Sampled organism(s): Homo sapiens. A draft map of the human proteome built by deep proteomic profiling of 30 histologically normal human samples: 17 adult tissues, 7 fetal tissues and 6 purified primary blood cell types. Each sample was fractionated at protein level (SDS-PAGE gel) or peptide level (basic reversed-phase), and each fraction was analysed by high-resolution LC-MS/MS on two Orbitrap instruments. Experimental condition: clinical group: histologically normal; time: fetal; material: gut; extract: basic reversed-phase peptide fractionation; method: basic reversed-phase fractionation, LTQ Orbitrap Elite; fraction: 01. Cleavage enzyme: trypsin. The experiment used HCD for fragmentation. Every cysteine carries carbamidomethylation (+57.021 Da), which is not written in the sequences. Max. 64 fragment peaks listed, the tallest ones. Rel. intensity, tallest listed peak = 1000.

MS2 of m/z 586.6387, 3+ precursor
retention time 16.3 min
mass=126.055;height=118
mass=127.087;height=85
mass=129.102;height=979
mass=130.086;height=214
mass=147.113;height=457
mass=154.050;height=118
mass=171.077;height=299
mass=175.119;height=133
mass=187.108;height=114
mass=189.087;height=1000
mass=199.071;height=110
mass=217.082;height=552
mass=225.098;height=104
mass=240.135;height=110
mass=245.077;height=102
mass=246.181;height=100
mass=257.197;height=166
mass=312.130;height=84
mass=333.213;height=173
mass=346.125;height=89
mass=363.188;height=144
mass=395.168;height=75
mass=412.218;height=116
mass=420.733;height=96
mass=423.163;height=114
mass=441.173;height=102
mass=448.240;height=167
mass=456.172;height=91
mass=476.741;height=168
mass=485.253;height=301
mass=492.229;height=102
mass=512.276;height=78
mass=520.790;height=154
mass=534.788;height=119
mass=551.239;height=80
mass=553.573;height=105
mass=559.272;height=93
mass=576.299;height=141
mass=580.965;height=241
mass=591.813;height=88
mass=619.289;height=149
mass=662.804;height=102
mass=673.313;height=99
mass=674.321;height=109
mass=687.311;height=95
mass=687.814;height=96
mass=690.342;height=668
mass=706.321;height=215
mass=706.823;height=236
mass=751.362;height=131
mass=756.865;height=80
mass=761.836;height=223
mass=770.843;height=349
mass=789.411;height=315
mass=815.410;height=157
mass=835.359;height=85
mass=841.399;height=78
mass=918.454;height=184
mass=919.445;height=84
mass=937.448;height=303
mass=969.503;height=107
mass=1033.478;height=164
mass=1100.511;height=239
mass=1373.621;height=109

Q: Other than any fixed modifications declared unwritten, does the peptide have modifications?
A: None to report.

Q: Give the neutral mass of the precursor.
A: 1756.894 Da, which is the difference m/z − 1.00728 multiplied by 3.

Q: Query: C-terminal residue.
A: K, that is, lysine.

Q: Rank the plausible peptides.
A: {"KKKPNEDEVNQDSVK": 0.99}

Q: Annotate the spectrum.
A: 147.113: y1; 246.181: y2; 333.213: y3; 448.240: y4; 576.299: y5; 690.342: y6; 789.411: y7; 918.454: y8; 1033.478: y9; 1373.621: y12; 687.311: y12^2; 751.362: y13^2; 815.410: y14^2; 257.197: b2; 129.102: b2^2; 420.733: b7^2; 969.503: b8; 485.253: b8^2; 534.788: b9^2; 591.813: b10^2; 756.865: b13^2; 130.086: y1-NH3; 559.272: y5-NH3; 673.313: y6-NH3; 412.218: b7-NH3^2; 476.741: b8-NH3^2; 580.965: p-NH3^3; 187.108: internal-SV; 245.077: internal-ED; 456.172: internal-PNED; 687.814: y12^2 iso1
Probably mixed in: SEESSHYSTEKESEK (3+), giving 217.082: b2; 346.125: b3; 363.188: y3; 492.229: y4; 937.448: y8; 1100.511: y9